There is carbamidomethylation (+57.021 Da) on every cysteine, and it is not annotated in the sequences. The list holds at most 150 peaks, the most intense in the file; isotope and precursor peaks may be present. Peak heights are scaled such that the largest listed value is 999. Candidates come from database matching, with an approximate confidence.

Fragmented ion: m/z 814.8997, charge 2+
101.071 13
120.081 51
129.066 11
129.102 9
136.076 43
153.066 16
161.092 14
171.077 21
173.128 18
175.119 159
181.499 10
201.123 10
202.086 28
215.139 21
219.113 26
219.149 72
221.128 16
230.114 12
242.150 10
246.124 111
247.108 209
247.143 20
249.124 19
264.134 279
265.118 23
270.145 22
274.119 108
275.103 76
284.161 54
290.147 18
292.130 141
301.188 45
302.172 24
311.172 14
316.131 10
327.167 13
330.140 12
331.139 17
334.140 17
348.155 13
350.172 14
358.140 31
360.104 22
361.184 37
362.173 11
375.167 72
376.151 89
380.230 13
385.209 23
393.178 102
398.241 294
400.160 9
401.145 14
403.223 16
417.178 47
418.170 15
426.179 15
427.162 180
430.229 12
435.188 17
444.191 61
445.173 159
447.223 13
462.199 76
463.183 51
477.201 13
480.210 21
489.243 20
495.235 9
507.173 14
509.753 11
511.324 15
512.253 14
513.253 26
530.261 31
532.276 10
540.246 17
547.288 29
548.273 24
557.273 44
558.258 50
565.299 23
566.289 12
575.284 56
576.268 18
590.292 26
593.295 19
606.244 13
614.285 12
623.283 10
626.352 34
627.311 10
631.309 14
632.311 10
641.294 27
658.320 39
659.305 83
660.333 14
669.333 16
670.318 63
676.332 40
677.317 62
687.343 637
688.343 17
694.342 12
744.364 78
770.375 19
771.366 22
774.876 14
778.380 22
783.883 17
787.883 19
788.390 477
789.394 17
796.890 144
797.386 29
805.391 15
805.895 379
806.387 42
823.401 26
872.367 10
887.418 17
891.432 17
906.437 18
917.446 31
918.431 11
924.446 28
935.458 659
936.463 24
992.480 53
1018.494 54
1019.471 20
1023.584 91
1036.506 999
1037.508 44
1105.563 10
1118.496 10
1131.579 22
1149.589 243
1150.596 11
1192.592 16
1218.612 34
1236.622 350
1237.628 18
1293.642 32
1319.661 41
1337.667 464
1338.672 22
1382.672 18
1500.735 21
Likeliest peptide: QYTSLTFTPTQADR
Confidence in the match: 0.99
Modified residues: none
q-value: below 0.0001
Protein match: Rieske domain-containing protein (KIW84_074573, A0A9D4VT61)
Organism: Pisum sativum
Peak assignments: 101.071 (a1) | 120.081 (imm F) | 136.076 (imm Y) | 173.128 (int. SL-CO) | 175.119 (y1) | 201.123 (int. SL) | 215.139 (int. LT) | 221.128 (int. TF-CO) | 230.114 (int. TQ) | 247.108 (int. YT-H2O) | 249.124 (int. TF) | 264.134 (a2) | 265.118 (int. YT) | 274.119 (b2-H2O) | 275.103 (b2-NH3) | 284.161 (int. TSL-H2O) | 290.147 (y2) | 292.130 (b2) | 302.172 (int. TSL) | 327.167 (int. PTQ) | 350.172 (int. TFT) | 361.184 (y3) | 375.167 (b3-H2O) | 376.151 (b3-NH3) | 393.178 (b3) | 403.223 (int. TSLT) | 447.223 (int. TFTP) | 462.199 (b4-H2O) | 463.183 (b4-NH3) | 480.210 (b4) | 489.243 (y4) | 509.753 (y9-H2O++) | 565.299 (a5) | 566.289 (y10-H2O++) | 575.284 (b5-H2O) | 576.268 (b5-NH3) | 590.292 (y5) | 593.295 (b5) | 660.333 (y12-H2O++) | 669.333 (y12++) | 670.318 (y6-NH3) | 676.332 (b6-H2O) | 677.317 (b6-NH3) | 687.343 (y6) | 688.343 (y6 iso1) | 694.342 (b6) | 770.375 (y7-H2O) | 771.366 (y7-NH3) | 788.390 (y7) | 789.394 (y7 iso1) | 805.895 (parent-H2O++) | 823.401 (b7-H2O) | 917.446 (y8-H2O) | 918.431 (y8-NH3) | 924.446 (b8-H2O) | 935.458 (y8) | 936.463 (y8 iso1) | 1018.494 (y9-H2O) | 1019.471 (y9-NH3) | 1036.506 (y9) | 1037.508 (y9 iso1) | 1131.579 (y10-H2O) | 1149.589 (y10) | 1150.596 (y10 iso1) | 1218.612 (y11-H2O) | 1236.622 (y11) | 1237.628 (y11 iso1) | 1319.661 (y12-H2O) | 1337.667 (y12) | 1338.672 (y12 iso1) | 1500.735 (y13)
Another precursor seems to contribute: FVDDEPTTGGVIPPGK [z=2] - 247.143 (b2) | 301.188 (y3) | 362.173 (b3) | 398.241 (y4) | 477.201 (b4) | 511.324 (y5) | 606.244 (b5) | 1023.584 (y11) | 1118.496 (b11)

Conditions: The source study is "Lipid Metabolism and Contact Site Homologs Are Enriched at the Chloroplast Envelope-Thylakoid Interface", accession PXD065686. Taxonomy: Lathyrus oleraceus. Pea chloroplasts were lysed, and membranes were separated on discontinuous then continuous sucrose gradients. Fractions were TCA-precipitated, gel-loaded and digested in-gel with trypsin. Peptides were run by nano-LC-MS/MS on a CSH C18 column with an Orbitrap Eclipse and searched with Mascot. Conditions of this sample: material: chloroplast membrane fraction; extract: sucrose gradient membrane fraction, in-gel tryptic digest. The proteins were cleaved with trypsin. Measurements were performed with Orbitrap Eclipse as the instrument.